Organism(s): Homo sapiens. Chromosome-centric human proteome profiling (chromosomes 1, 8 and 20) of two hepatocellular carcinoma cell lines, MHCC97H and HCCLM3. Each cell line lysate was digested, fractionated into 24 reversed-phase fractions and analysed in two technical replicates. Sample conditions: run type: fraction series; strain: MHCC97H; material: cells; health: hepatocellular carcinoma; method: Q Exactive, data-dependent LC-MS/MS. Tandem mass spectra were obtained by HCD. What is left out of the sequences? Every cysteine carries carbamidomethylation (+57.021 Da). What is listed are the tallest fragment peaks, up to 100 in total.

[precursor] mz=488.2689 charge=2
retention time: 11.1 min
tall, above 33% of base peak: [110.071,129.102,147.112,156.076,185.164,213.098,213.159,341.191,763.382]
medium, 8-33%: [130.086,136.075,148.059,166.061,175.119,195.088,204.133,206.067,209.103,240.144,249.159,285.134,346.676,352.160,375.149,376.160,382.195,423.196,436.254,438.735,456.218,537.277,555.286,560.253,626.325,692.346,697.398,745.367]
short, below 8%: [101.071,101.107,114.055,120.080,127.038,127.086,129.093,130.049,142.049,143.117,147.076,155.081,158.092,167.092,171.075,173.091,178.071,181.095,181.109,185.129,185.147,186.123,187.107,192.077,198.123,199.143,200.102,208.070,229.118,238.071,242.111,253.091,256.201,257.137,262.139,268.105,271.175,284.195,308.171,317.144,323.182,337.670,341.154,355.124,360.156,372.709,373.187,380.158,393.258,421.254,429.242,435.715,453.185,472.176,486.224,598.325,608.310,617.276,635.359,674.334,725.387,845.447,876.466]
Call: VIAHVDHGK - 75%; VLAHVDHGK - 15%
I/L variants: identical fragment masses.
Precursor neutral mass: 974.523 Da
Ions assigned, taking the likeliest candidate: 185.164 (a2); 129.102 (y1-H2O); 110.071 (immonium H); 763.382 (y7); 341.191 (y3); 213.159 (b2); 147.112 (y1); 382.195 (y7²⁺); 346.676 (y6²⁺); 130.086 (y1-NH3); 204.133 (y2); 555.286 (y5); 456.218 (y4); 209.103 (int(AH)); 692.346 (y6); 438.735 (y8²⁺); 195.088 (int(HG)); 423.196 (int(AHVD)); 352.160 (int(HVD)); 745.367 (y7-H2O); 537.277 (y5-H2O); 323.182 (y3-H2O); 421.254 (b4); 373.187 (y7-H2O²⁺); 337.670 (y6-H2O²⁺); 167.092 (int(HG-CO)); 253.091 (int(DH)); 674.334 (y6-H2O); 187.107 (y2-NH3); 393.258 (a4); 181.109 (int(AH-CO)); 186.123 (y2-H2O); 308.171 (int(AHV)); 284.195 (b3); 876.466 (y8); 101.107 (immonium K); 256.201 (a3); 185.129 (int(IA))